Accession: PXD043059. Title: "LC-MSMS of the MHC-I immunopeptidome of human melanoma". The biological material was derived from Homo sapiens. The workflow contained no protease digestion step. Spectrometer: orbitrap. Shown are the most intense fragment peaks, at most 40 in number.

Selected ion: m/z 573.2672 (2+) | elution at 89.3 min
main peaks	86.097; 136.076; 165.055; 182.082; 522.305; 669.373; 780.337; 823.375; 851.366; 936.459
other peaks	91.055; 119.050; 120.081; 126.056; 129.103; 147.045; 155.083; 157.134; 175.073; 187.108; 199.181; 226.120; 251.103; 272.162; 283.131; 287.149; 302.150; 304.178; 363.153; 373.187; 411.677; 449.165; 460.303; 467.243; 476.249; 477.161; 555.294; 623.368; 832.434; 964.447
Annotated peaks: 86.097 is immonium L/I | 120.081 is immonium F | 136.076 is immonium Y | 182.082 is y1 | 304.178 is internal FR | 449.165 is a4 | 467.243 is internal YFR | 477.161 is b4 | 522.305 is y4 | 669.373 is y5 | 780.337 is b6 | 823.375 is a7 | 832.434 is y6 | 851.366 is b7 | 936.459 is a8 | 964.447 is b8
Assignment: [-17.0265]-QSDYFRALY
Match probability: 99%
Elemental formula: C54H72N12O16
Mass error: +0.8 ppm
Matched intensity: 74%
Backbone bonds with an ion: 6 of 8
Protein: Kelch-like protein 42 (KLHL42, Q9P2K6)